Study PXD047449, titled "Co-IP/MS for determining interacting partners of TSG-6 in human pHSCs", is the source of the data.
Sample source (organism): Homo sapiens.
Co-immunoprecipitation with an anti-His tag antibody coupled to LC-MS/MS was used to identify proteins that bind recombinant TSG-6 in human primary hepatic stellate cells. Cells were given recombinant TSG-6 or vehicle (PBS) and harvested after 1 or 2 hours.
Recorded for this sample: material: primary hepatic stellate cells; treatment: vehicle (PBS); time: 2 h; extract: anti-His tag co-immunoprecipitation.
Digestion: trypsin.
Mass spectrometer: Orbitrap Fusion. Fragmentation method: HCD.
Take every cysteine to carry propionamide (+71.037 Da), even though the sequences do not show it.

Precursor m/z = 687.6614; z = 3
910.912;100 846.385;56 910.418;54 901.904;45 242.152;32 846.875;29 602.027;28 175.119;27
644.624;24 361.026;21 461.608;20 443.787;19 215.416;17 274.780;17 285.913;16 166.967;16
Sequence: LQQEATEHATESEERFR
Match confidence: 60%
Could also be: none of these (confidence 40%)
Assignments: 175.119: y1, 242.152: b2, 846.385: y14++, 901.904: y15-NH3++, 910.418: y15++, 910.912: y15++ isotope